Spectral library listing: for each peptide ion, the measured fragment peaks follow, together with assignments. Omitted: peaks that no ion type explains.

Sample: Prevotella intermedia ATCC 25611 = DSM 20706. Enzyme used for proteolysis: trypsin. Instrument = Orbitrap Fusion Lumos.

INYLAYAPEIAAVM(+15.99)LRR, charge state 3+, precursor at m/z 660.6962
136.075 28 Imm-Y
175.119 18 y1
200.139 9 a2
211.108 18 b2-NH3
228.134 85 b2
348.192 13 internal YLA
391.197 46 b3
419.230 7 internal LAYA
462.236 9 internal NYLA
473.287 9 y8(2+)
554.336 22 y10-CH4SO(2+)
586.334 14 y10(2+)
586.836 19 y10(2+)+i
589.854 17 y11-CH4SO(2+)
621.854 22 y11(2+)
671.386 55 y12-CH4SO(2+)
703.384 66 y12(2+)
706.904 87 y13-CH4SO(2+)
738.903 100 y13(2+)
763.446 72 y14-CH4SO(2+)
795.445 61 y14(2+)
844.977 52 y15-CH4SO(2+)
876.976 45 y15(2+)
877.478 72 y15(2+)+i
901.998 23 y16-CH4SO(2+)
933.998 15 y16(2+)
934.499 21 y16(2+)+i
Confidence: confident

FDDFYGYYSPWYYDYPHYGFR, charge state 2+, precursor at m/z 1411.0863
120.080 16 Imm-F
136.075 20 Imm-Y
175.118 9 y1
235.108 6 a2
235.119 6 internal PH
263.102 18 b2
283.144 10 internal FY-CO
284.139 10 internal PW
311.138 8 internal FY
322.186 4 y2
360.119 4 b3-H2O
368.160 6 internal FYG
378.129 52 b3
379.208 20 y3
384.155 8 internal YGY
426.165 8 internal DFY
447.202 7 internal PWY
471.186 5 internal GYYS
483.187 10 internal DFYG
497.203 15 a4
525.199 5 b4
531.222 4 internal FYGY
541.193 7 internal DDFY
542.270 12 y4
602.272 4 internal PHYGF
679.330 7 y5
725.292 9 internal PWYYD
745.281 9 b6
759.361 4 y6-NH3
776.383 75 y6
832.369 6 y12(2+)
880.347 5 a7
908.348 5 b7
939.445 100 y7
1054.473 25 y8
1217.534 35 y9
1380.597 27 y10
1566.663 7 y11
1663.727 73 y12
1750.761 34 y13
1913.816 18 y14
Confidence: confident

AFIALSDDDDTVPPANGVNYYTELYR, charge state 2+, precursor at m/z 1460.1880
175.118 2 y1
185.129 2 internal IA
191.118 2 a2
219.113 5 b2
261.159 1 internal FI
332.197 10 b3
338.181 2 y2
375.239 2 a4
380.193 2 internal PPAN
387.188 1 internal ALSD
403.234 16 b4
431.178 1 internal LSDD
433.119 2 internal SDDD
451.266 3 y3
488.322 3 a5
516.318 5 b5
536.281 2 internal PPANGV
580.310 2 y4
603.347 1 b6
681.357 3 y5
828.903 9 y14(2+)
844.421 4 y6
948.440 2 b9
1007.485 2 y7
1121.523 6 y8
1146.494 4 b11-H2O
1150.498 2 y20-NH3(2+)
1164.501 2 b11
1220.587 2 y9
1277.615 5 y10
1391.655 5 y11
1462.687 3 y12
1559.750 5 y13
1638.786 4 y14-H2O
1639.781 12 y14-NH3
1656.799 100 y14
1755.864 3 y15
1856.910 2 y16
Confidence: confident

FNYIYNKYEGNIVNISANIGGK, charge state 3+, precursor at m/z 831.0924
120.080 16 Imm-F
129.102 6 y1-H2O
136.075 100 Imm-Y
200.139 5 internal NI-CO
214.118 5 internal VN
228.134 4 internal NI
234.123 4 a2
245.092 5 b2-NH3
261.156 10 y3
262.118 32 b2
374.240 5 y4
425.182 18 b3
488.283 8 y5
559.320 8 y6
646.352 27 y7
759.436 11 y8
856.453 4 y9-NH3
873.478 28 y9
972.548 18 y10
1406.636 7 b11
Confidence: confident